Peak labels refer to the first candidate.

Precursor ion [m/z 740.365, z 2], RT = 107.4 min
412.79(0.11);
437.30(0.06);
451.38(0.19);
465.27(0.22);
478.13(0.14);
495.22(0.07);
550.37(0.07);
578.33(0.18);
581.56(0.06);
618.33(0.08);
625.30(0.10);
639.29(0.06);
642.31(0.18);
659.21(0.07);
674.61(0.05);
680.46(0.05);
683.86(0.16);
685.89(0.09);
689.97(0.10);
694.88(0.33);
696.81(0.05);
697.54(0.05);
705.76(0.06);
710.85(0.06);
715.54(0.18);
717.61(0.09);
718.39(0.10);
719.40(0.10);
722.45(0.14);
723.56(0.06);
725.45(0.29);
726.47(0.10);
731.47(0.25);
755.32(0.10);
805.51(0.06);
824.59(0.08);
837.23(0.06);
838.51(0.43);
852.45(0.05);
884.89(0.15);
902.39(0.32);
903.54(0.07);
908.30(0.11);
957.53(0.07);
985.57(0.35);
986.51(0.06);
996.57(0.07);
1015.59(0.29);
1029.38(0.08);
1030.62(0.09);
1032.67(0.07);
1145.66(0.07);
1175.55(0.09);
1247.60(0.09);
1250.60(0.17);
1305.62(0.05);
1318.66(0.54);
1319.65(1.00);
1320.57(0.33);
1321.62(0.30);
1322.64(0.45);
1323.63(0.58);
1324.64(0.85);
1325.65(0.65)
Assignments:
m/z 495.22: y3
m/z 642.31: y4
m/z 755.32: y5
m/z 902.39: y6
m/z 1015.59: y7
m/z 465.27: b1
m/z 578.33: b2
m/z 725.45: b3
m/z 838.51: b4
m/z 985.57: b5
m/z 1145.66: b6
m/z 1305.62: b7
m/z 478.13: y3-NH3
m/z 625.30: y4-NH3
m/z 437.30: a1
m/z 550.37: a2
m/z 697.54: a3
m/z 957.53: a5
m/z 731.47: parent-H2O++
m/z 726.47: b3 isotope
m/z 903.54: y6 isotope
m/z 986.51: b5 isotope
Putative peptide: (tmtpro)-C(cam)IFLFC(cam)C(cam)R
Chance of being right: 0.99
Calculated mass: 1478.7157 Da
Matched intensity: 30%
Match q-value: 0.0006
Protein match: Programmed cell death protein 2 (PDCD2, Q16342)
Position in protein: 78-85
Precursor neutral mass: 1478.715 Da
Residues the ladder does not order: none

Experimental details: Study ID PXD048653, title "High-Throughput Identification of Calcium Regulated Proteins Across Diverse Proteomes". The sample was prepared from Homo sapiens. Experimental condition: strain: HEK293T; material: cell lysate, soluble fraction after heating; treatment: thermal gradient 42-62 °C (PISA); fraction: 3. Proteins were cut into peptides with trypsin. Instrument used: Orbitrap Eclipse. Fragmentation used: CID. Expect fragment mass errors of up to 0.5 m/z.